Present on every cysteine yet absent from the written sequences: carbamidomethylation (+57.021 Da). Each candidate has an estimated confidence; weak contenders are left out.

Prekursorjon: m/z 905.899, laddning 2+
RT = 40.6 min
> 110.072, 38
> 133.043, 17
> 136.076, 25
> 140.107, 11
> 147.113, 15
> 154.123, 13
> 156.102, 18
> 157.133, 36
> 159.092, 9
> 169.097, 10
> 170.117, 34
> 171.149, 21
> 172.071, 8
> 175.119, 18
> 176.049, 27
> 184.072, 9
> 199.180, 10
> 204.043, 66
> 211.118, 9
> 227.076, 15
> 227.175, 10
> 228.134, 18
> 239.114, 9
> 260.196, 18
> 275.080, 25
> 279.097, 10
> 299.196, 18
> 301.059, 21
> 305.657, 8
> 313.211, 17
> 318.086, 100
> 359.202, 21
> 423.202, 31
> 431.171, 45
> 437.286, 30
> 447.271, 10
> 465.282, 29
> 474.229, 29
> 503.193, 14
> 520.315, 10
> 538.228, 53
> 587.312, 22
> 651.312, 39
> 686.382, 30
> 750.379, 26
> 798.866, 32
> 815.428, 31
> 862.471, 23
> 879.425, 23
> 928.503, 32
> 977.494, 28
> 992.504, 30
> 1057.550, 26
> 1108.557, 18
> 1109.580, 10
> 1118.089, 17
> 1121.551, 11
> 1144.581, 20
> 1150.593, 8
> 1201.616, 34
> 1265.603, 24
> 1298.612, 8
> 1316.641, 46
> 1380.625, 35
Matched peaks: y1 +R at 175.119, y3 +TM[Oxidation] at 423.202, y4 +D at 538.228, y5 +I at 651.312, y6 +V at 750.379, y7 +E at 879.425, y8 +L at 992.504, y9 +E at 1121.551, y11 +GS at 1265.603, y12 +D at 1380.625, b1 +[Carbamyl]-C at 204.043, b2 +N at 318.086, b3 +L at 431.171, y3-CH4SO at 359.202, y4-CH4SO at 474.229, y5-CH4SO at 587.312, y6-CH4SO at 686.382, y7-CH4SO at 815.428, y8-CH4SO at 928.503, y9-CH4SO at 1057.550, y10-CH4SO at 1144.581, b2-NH3 at 301.059, a1 at 176.049, C(cam) immonium at 133.043
Ranking:
- [Carbamyl]-CNLDGSELEVIDTM[Oxidation]R, probable
Modifications: carbamylation on the N-terminus and oxidation on M14
Formula: C71H119N21O30S2
Theoretical neutral mass: 1809.7873 Da
Backbone bonds with an ion: 12 of 14
Source protein: Prolow-density lipoprotein receptor-related protein 1 (Lrp1, Q91ZX7)
Location: 1770-1784
Observed mass: 1809.783 Da

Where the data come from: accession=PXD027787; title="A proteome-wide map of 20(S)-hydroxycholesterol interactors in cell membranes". The sample was prepared from Mus musculus. Sample conditions: strain: NIH3T3; material: cell lysate; extract: biotinylated 20(S)-hydroxycholesterol probe pulldown. Protease used: trypsin. Frag. method: HCD.